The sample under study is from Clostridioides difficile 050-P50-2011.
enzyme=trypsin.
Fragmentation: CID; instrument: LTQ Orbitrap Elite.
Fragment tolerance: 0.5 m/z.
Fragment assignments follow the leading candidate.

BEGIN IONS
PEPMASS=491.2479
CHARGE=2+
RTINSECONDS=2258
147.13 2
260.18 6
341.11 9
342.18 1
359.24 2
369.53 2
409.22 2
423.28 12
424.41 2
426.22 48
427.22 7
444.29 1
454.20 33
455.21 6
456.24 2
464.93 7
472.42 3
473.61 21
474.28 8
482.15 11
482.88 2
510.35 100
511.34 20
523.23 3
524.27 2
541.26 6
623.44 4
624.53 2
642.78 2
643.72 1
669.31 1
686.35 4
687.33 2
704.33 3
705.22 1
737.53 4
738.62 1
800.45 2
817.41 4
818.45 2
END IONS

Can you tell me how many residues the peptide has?
The peptide has 8 residues.

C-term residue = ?
Lysine, symbol K.

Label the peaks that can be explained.
- y1, 147.13
- y2, 260.18
- y3, 423.28
- y4, 510.35
- y5, 623.44
- y6, 737.53
- b3-H2O, 341.11
- b4-H2O, 454.20
- b5-H2O, 541.26
- b6-H2O, 704.33
- b7-H2O, 817.41
- prec-H2O++, 482.15
- y3 M+1, 424.41
- y4 M+1, 511.34
- y5 M+1, 624.53
- b6-H2O M+1, 705.22
- y6 M+1, 738.62

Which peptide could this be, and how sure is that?
EDNISYLK
ID confidence: 99%
Alternative assignments: none

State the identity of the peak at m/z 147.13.
The annotation at m/z 147.13 is y1, which stands for the last residue (K), charge 1+.